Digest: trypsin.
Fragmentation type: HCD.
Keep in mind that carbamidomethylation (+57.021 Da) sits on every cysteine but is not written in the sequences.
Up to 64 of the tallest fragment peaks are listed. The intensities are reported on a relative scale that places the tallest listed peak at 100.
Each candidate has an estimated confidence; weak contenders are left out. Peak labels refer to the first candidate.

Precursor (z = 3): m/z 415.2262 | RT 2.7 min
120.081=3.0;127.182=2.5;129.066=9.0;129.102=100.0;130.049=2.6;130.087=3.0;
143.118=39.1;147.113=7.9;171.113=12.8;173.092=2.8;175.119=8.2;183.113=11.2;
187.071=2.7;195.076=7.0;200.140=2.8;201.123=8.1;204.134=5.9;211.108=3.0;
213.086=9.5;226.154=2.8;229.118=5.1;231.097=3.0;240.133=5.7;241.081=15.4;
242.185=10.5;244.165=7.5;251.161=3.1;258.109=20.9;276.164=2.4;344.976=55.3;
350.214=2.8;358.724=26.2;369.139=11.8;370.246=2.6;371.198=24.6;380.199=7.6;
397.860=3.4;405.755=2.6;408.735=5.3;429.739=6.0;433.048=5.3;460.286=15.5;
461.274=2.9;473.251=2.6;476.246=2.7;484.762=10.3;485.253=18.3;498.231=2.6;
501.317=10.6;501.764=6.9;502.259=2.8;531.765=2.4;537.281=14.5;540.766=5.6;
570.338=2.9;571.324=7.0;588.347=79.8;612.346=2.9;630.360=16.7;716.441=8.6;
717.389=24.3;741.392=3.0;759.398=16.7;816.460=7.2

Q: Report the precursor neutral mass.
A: It comes to 1242.657 Da, via (m/z − 1.00728) × 3.

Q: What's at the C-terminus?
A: Lysine, symbol K.

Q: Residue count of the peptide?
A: Length: 13 residues.

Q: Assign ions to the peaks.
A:
| m/z | ion |
|---|---|
| 147.113 | y1 +K |
| 204.134 | y2 +G |
| 461.274 | y4 +KE |
| 717.389 | y7 +GAQ |
| 816.460 | y8 +V |
| 408.735 | y8++ |
| 473.251 | y9++ +E |
| 501.764 | y10++ +G |
| 537.281 | y11++ +A |
| 171.113 | b2 +AV |
| 129.102 | y1-H2O |
| 130.087 | y1-NH3 |
| 571.324 | y5-H2O |
| 540.766 | b12-NH3++ |
| 143.118 | a2 |

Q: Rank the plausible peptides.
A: AVAGEVGAQKEGK
Certainty: 99%

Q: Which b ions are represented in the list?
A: b2.